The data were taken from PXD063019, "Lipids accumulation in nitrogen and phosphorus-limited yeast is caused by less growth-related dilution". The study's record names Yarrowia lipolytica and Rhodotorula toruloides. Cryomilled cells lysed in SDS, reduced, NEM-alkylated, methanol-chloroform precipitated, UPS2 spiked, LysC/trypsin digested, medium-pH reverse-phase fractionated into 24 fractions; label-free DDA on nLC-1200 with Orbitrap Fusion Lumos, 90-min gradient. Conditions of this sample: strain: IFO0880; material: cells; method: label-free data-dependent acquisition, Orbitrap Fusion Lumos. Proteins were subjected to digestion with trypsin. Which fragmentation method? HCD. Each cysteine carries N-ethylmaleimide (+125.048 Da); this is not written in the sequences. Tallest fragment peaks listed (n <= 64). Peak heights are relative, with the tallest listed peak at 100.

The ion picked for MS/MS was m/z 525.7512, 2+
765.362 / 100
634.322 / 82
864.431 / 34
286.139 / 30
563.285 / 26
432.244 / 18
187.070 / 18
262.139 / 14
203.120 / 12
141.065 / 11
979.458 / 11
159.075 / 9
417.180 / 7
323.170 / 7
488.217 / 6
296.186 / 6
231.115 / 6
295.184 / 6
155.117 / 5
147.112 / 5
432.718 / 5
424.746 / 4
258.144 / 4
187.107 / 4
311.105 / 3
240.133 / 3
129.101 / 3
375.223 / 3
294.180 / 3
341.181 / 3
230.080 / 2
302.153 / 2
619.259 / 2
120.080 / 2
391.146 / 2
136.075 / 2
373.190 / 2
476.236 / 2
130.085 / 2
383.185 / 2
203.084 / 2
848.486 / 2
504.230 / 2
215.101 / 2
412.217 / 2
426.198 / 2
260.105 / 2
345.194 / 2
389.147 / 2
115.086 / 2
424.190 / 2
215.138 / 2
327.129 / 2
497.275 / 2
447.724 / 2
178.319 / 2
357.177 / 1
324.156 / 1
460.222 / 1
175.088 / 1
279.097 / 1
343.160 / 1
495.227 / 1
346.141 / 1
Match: ADVMAMGIDK 99%
Modifications: none; Chemical formula: C43H75N11O15S2; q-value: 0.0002; Order not shown by the fragments: none
Annotated peaks: 129.10 y_1-H2O | 130.09 y_1-NH3 | 147.11 y_1 | 159.08 a_2 | 175.09 internal-MA-CO | 187.07 b_2 | 187.11 internal-DV-CO | 203.08 internal-MA | 203.12 internal-VM-CO | 215.10 internal-DV | 231.12 internal-VM | 258.14 a_3 | 260.11 internal-AMG | 262.14 y_2 | 286.14 b_3 | 302.15 internal-VMA | 346.14 internal-DVM | 373.19 internal-AMGI | 375.22 y_3 | 383.19 y_7++ | 391.15 internal-MAMG | 417.18 b_4 | 432.24 y_4 | 432.72 y_8++ | 460.22 a_5 | 488.22 b_5 | 563.29 y_5 | 619.26 b_6 | 634.32 y_6 | 765.36 y_7 | 864.43 y_8 | 979.46 y_9